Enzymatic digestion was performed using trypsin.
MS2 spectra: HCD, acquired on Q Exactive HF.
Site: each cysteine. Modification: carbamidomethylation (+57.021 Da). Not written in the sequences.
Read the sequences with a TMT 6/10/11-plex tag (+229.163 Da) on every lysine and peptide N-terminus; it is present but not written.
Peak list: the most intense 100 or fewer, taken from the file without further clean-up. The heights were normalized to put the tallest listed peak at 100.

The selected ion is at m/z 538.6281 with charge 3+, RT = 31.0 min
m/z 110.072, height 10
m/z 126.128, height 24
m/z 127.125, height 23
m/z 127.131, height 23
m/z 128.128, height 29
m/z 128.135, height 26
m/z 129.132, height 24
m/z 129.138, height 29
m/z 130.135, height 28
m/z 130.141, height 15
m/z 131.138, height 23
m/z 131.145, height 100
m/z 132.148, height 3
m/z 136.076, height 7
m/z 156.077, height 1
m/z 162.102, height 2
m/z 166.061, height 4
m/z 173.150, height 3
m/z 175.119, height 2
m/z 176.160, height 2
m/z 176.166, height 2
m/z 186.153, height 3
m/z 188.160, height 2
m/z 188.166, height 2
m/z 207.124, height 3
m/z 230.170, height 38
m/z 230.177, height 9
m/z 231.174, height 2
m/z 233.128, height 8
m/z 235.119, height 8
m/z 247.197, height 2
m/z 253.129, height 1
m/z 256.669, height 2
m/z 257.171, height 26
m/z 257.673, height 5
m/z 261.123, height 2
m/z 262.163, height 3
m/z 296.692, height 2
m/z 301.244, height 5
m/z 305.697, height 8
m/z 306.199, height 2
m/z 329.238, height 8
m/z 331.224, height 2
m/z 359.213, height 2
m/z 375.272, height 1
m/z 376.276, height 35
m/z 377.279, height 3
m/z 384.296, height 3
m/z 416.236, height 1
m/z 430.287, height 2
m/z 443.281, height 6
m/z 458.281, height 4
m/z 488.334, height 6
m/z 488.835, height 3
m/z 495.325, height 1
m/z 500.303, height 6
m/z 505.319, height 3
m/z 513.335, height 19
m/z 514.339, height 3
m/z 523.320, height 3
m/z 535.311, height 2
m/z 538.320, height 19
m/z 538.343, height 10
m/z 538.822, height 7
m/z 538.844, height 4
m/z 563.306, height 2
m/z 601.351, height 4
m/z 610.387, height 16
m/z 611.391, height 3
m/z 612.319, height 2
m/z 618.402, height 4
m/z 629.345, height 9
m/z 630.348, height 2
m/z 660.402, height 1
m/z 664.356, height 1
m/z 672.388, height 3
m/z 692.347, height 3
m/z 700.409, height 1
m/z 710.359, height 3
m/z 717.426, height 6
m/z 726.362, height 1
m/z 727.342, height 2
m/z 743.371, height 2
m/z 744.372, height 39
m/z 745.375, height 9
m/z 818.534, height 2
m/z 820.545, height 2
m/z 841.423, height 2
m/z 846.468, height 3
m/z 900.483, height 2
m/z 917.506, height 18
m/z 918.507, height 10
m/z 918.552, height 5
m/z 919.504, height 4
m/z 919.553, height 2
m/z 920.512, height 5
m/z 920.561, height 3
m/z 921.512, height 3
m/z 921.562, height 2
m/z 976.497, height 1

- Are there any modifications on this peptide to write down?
  No.

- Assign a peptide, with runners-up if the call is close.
  VNGEDPYPHK
Confidence: secure

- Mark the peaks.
  Imm-H = 110.072; reporter ion = 126.128; reporter ion = 127.125; reporter ion = 127.131; reporter ion = 128.128; reporter ion = 128.135; reporter ion = 129.132; reporter ion = 129.138; reporter ion = 130.135; reporter ion = 130.141; reporter ion = 131.138; reporter ion = 131.145; reporter ion M+1 = 132.148; Imm-Y = 136.076; internal-PH-CO = 207.124; intact tag = 230.170; intact tag M+1 = 231.174; internal-PY-CO = 233.128; internal-PH = 235.119; y2++ = 257.171; y2++ M+1 = 257.673; internal-PY = 261.123; a1 = 301.244; y3++ = 305.697; y3++ M+1 = 306.199; b1 = 329.238; y1 = 376.276; y1 M+1 = 377.279; b2 = 443.281; y2-H2O = 495.325; b3 = 500.303; y2 = 513.335; y2 M+1 = 514.339; a4 = 601.351; y3 = 610.387; y3 M+1 = 611.391; b4-NH3 = 612.319; b4 = 629.345; b4 M+1 = 630.348; b5-H2O = 726.362; b5-NH3 = 727.342; b5 = 744.372; b5 M+1 = 745.375; b6 = 841.423

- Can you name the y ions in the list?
  y1, y2 and y3.

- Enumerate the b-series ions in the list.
  b1, b2, b3, b4, b5 and b6.

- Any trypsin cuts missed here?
  None were missed.

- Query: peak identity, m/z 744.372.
  m/z 744.372 represents b5, namely the first 5 residues (VNGED), charge 1+.